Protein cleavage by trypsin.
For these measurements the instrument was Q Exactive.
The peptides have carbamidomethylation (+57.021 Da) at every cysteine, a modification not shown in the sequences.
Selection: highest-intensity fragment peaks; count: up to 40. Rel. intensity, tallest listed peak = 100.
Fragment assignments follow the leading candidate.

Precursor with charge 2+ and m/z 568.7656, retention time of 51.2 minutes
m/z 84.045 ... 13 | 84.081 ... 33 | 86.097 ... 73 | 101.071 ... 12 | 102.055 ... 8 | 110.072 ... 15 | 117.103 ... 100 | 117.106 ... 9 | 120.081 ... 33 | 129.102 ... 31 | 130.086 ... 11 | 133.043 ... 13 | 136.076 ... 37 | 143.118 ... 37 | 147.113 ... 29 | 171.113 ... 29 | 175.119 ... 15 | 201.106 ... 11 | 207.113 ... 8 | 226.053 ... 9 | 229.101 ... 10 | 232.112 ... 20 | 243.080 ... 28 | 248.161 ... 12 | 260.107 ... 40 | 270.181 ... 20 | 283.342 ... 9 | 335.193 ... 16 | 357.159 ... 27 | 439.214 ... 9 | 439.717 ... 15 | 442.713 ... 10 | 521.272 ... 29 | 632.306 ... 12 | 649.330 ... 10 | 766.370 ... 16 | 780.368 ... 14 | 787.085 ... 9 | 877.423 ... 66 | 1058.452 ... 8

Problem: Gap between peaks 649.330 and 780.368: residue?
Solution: Observed 131.038, residue mass 131.040, matched to methionine (M).

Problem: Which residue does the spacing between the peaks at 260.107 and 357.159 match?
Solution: A gap of 97.052 fits proline (P), residue mass 97.053.

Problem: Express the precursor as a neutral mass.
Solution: (m/z − 1.00728) × 2 = 1135.517 Da.

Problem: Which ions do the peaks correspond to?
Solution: 147.113 [y1], 248.161 [y2], 335.193 [y3], 521.272 [y4], 649.330 [y5], 780.368 [y6], 877.423 [y7], 439.214 [y7^2], 260.107 [b2], 357.159 [b3], 129.102 [y1-H2O], 130.086 [y1-NH3], 632.306 [y5-NH3], 232.112 [a2], 84.045 [immonium Q-NH3], 84.081 [immonium K-NH3], 101.071 [immonium Q], 133.043 [immonium C(cam)]

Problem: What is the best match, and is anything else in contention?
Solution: VCPMQWSTK
Confidence: 0.99

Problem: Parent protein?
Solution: aldose reductase (LOC127359131, A0A8P4G4T6), residues 298 to 306.

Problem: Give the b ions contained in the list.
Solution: b2 and b3.

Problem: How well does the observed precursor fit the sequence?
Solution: The theoretical m/z is 568.7650, which gives an error of +1.1 ppm.

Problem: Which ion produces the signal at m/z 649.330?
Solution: The peak at m/z 649.330 is y5: the last 5 residues (QWSTK), charge 1+.